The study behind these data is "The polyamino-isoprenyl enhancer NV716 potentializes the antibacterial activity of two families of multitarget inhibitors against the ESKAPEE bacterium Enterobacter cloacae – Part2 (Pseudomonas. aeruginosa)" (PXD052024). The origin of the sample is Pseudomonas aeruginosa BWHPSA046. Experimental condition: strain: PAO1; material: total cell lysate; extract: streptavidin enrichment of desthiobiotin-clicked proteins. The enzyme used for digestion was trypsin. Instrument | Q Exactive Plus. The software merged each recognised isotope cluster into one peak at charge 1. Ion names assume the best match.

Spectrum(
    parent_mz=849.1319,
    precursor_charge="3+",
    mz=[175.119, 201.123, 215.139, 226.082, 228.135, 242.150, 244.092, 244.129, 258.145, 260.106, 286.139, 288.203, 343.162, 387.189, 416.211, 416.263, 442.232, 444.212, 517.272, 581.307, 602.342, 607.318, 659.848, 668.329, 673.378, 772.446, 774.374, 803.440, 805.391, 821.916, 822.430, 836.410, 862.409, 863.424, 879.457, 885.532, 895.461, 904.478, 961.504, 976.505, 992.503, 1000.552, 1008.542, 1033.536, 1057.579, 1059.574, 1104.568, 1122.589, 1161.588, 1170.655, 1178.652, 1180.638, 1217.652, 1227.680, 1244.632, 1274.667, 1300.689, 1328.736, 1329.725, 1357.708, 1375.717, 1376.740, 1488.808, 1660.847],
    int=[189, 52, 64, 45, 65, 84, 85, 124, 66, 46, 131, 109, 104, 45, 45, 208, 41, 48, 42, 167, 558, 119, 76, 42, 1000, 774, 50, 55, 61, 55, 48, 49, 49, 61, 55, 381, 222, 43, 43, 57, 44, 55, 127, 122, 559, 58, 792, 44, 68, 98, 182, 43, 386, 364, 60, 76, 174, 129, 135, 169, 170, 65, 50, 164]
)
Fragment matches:
175.119  y1
201.123  int(VT)
215.139  int(IT)
228.135  int(QV)
242.150  b2
258.145  int(LD[Carbamidomethyl]-CO)
286.139  int(LD[Carbamidomethyl])
288.203  y2
343.162  int(GLD[Carbamidomethyl])
416.263  y3
517.272  b9++
602.342  y4
607.318  b5
659.848  b12++
673.378  y5
772.446  y6
803.440  b7
821.916  b15-H2O++
885.532  y7
904.478  b8
1033.536  b9
1057.579  y8
1104.568  b10
1170.655  y9
1217.652  b11
1227.680  y10
1300.689  b12-H2O
1328.736  y11
1357.708  b13-H2O
1375.717  b13
1488.808  b14
1660.847  b15
Candidate: LQVEHPVTEAITGLD[Carbamidomethyl]LVAWQIR 90%
Elemental formula: C115H185N31O34
Intensity explained: 76%
Cleavages seen: 17 of 21
Observed mass: 2544.374 Da
Residues whose order the peaks leave open: L1-Q2, V3-H5, P6-V7